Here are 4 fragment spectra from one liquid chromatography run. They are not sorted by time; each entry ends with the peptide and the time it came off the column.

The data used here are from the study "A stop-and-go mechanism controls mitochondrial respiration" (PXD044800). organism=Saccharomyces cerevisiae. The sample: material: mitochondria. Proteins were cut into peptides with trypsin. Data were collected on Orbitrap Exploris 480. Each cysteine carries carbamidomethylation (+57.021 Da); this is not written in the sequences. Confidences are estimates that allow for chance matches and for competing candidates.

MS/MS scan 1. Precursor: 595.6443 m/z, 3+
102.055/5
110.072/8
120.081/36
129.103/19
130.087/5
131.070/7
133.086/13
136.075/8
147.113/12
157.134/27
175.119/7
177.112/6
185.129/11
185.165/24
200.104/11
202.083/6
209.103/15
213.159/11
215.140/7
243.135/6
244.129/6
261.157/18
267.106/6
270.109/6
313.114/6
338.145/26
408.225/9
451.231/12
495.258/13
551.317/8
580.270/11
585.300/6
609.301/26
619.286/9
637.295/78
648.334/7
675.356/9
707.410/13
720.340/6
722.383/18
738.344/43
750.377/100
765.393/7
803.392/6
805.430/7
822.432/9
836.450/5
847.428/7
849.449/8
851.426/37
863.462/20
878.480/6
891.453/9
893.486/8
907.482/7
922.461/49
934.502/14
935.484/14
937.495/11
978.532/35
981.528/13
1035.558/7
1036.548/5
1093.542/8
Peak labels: 147.113 y1, 261.157 y2, 408.225 y3, 495.258 y4, 609.301 y5, 738.344 y6, 851.426 y7, 922.461 y8, 1035.558 y9, 209.103 b2, 338.145 b3, 451.231 b4, 580.270 b5, 637.295 b6, 750.377 b7, 863.462 b8, 934.502 b9, 129.103 y1-18, 130.087 y1-17, 244.129 y2-17, 720.340 y6-18, 619.286 b6-18, 722.383 a7, 157.134 int(IA-28), 185.129 int(IA), 202.083 int(NS), 215.140 int(EI-28), 243.135 int(EI), 102.055 immonium E, 110.072 immonium H, 120.081 immonium F
Shortlist: {"AHEIQ(+0.98)GIIALENSFNK": "99%"}
Elution time: 122.5 minutes

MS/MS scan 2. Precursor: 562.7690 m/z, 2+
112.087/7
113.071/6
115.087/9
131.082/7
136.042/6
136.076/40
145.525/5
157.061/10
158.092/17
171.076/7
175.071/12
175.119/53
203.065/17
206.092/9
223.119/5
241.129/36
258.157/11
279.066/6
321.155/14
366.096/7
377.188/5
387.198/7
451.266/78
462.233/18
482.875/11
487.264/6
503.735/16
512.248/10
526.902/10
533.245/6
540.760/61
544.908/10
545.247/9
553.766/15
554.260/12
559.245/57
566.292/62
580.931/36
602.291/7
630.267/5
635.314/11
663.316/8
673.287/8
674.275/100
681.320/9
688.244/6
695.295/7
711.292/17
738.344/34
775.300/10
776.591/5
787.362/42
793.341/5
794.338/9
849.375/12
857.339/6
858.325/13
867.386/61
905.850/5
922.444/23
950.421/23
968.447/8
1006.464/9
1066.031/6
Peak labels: 175.119 y1, 451.266 y3, 566.292 y4, 681.320 y5, 738.344 y6, 867.386 y7, 512.248 y8^2+, 258.157 b2, 387.198 b3, 559.245 b5, 674.275 b6, 787.362 b7, 950.421 b8, 158.092 y1-17, 321.155 y2-17, 663.316 y5-18, 849.375 y7-18, 1006.464 y8-17, 503.735 y8-17^2+, 241.129 b2-17, 553.766 precursor-18^2+, 554.260 precursor-17^2+, 112.087 immonium R-17, 136.076 immonium Y
Shortlist: {"TREGN(+0.98)DLYR": "99%"}
Elution time: 37.4 minutes

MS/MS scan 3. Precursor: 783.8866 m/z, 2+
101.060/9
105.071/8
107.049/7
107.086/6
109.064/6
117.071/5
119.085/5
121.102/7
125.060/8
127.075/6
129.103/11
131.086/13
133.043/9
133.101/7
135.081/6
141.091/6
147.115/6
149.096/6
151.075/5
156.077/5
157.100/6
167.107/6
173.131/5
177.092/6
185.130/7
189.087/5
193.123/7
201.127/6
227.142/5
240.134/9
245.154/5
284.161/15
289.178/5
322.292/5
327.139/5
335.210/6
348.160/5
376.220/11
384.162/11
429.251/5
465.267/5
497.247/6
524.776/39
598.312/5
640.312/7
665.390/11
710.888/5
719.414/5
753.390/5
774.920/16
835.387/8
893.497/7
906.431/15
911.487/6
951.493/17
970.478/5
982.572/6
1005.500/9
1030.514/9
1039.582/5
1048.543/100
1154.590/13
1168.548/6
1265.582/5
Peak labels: 156.077 y1, 327.139 y4, 384.162 y5, 497.247 y6, 640.312 y7, 753.390 y8, 951.493 y10, 1048.543 y11, 524.776 y11^2+, 189.087 b2, 284.161 b3-18, 665.390 int(PPTIE(+14.02)I), 133.043 immonium C(cam)
Shortlist: {"STLGCPPTIE(+14.02)IGGGGH": "90%"}
Elution time: 95.8 minutes

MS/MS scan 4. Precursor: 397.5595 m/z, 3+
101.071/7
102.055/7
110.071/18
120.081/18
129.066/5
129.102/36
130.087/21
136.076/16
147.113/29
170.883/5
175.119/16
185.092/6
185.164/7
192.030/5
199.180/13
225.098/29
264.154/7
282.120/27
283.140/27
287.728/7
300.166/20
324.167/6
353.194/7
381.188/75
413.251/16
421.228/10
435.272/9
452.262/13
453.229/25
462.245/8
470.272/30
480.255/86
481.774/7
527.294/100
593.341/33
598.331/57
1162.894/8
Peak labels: 147.113 y1, 300.166 y2, 413.251 y3, 470.272 y4, 527.294 y5, 264.154 y5^2+, 598.331 y6, 225.098 b2, 282.120 b3, 381.188 b4, 480.255 b5, 593.341 b6, 129.102 y1-18, 130.087 y1-17, 283.140 y2-17, 452.262 y4-18, 462.245 b5-18, 353.194 a4, 101.071 int(AG-28), 129.066 int(AG), 324.167 int(GIH(+15.99)), 110.071 immonium H
Shortlist: {"SHGVVIAGGIH(+15.99)K": "90%"}
Elution time: 54.7 minutes